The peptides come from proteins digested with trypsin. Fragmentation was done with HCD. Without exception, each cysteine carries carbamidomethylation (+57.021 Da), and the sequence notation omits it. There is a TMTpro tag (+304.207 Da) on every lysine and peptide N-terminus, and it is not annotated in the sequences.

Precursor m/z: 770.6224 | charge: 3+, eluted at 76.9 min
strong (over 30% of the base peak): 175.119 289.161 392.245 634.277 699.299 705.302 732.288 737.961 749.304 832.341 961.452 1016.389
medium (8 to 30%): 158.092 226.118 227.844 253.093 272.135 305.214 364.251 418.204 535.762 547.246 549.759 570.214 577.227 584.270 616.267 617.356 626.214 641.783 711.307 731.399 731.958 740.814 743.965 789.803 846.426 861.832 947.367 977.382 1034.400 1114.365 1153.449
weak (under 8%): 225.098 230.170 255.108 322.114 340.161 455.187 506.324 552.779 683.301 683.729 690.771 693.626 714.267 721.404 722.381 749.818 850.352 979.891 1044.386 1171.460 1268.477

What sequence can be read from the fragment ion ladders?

Precursor: m/z 770.6224; charge: 3+; neutral mass: 2308.845 Da.

y fragments, read from the C-terminus, starting with one water and one proton (19.018):
y1 175.119: +156.101 = R
y2 289.161: +114.042 = N
y3 418.204: +129.043 = E
y4 547.246: +129.042 = E
y5 634.277: +87.031 = S
y6 749.304: +115.027 = D
The whole peptide (MH+) lies 1560.55 above the last y ion, matching residues not identified by this step

b series (read from the N-terminus; start 1.007, a proton):
b1 392.245: +391.238 = S with the terminal +304.21
b3 617.356: +225.111 = a gap that fits P + Q (order open)
b4 731.399: +114.043 = N
b5 846.426: +115.027 = D
b6 961.452: +115.026 = D

Joining the ladders at b 961.452 and y 749.304: 600.10 = residues not identified by this step

Putting the steps together: S{225.111}NDD{600.10}DSEENR. This is not a full sequence.

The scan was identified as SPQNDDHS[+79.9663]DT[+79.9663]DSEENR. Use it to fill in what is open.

The gap of 225.111 is PQ, calculated 225.111.
The gap of 600.10 is HS[+79.9663]DT[+79.9663], calculated 600.098.
Total: 2308.844 Da calculated, 2308.845 Da from the precursor.

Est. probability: 0.99
Interpreted peaks: 158.092 -> y1-NH3, 175.119 -> y1, 225.098 -> int DH-CO, 226.118 -> int PQ, 253.093 -> int DH, 272.135 -> y2-NH3, 289.161 -> y2, 305.214 -> intact tag, 340.161 -> int PQN, 364.251 -> a1, 392.245 -> b1, 418.204 -> y3, 455.187 -> int PQND, 547.246 -> y4, 549.759 -> b7 2+, 570.214 -> int PQNDD, 584.270 -> b8-H3PO4 2+, 616.267 -> y5-H2O, 617.356 -> b3, 626.214 -> y10-H3PO4 2+, 634.277 -> y5, 641.783 -> b9-H3PO4 2+, 683.729 -> y11-H3PO4 2+, 690.771 -> b9 2+, 731.399 -> b4, 737.961 -> p-H3PO4 3+, 749.304 -> y6, 789.803 -> b11-H3PO4 2+, 832.341 -> y7-H3PO4, 846.426 -> b5, 947.367 -> y8-H3PO4, 961.452 -> b6, 1114.365 -> y9-H3PO4